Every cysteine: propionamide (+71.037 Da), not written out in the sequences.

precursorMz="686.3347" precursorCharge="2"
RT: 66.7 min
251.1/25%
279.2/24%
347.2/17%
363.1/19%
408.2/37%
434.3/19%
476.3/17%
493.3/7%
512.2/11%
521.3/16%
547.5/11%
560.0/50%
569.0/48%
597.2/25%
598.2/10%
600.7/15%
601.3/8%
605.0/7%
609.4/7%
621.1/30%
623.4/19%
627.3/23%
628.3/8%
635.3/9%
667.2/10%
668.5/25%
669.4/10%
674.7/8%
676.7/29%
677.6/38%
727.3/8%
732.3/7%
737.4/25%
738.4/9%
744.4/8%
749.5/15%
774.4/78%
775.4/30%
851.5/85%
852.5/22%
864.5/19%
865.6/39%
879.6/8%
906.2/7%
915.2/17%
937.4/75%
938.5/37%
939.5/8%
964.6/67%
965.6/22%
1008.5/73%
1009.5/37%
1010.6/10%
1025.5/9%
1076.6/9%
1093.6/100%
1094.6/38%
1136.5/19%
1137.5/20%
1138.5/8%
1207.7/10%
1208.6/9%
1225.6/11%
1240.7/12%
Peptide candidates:
* MFELNNFESIK - 99%
Formula: C62H94N14O19S
Calculated monoisotopic mass: 1370.6540 Da
Precursor error: +0.6 ppm
Matched intensity: 51%
Backbone bonds with an ion: 9 of 10
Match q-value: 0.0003
Protein match: DNA-directed RNA polymerase subunit beta' (rpoC, Q18CF3)
Position in protein: 1-11
Taxon: Clostridioides difficile
Stretches of unproven order: S9-I10
Fragment assignments:
- 1093.6: y9
- 851.5: y7
- 1008.5: b8-NH3
- 964.6: y8
- 677.6: precursor-H2O²⁺
- 1094.6: y9 iso1
- 408.2: b3
- 1009.5: b8-NH3 iso1
- 621.1: y10²⁺
- 737.4: y6
- 251.1: a2
- 279.2: b2
- 965.6: y8 iso1
- 852.5: y7 iso1
- 623.4: y5
- 476.3: y4
- 347.2: y3
- 521.3: b4
- 1240.7: y10
- 547.5: y9²⁺
- 1225.6: b10
- 1207.7: b10-H2O
- 1025.5: b8
- 635.3: b5
- 738.4: y6 iso1
- 879.6: b7-NH3
- 493.3: a4
- 732.3: b6-NH3

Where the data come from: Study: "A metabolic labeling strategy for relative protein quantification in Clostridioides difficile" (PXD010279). The specimen is from Clostridioides difficile 630. Cytosolic protein from sonicated cells, 14N sample mixed 1:1 with 15N heavy standard, SDS-PAGE with 10 gel slices, in-gel trypsin digestion, iRT peptides; nanoLC C18 80 min gradient, LTQ Orbitrap Velos Pro, top-20 DDA. The proteins underwent trypsin digestion. The measurements used LTQ Orbitrap Velos as the mass spectrometer and CID for fragmentation. Expect fragment mass errors of up to 0.5 m/z.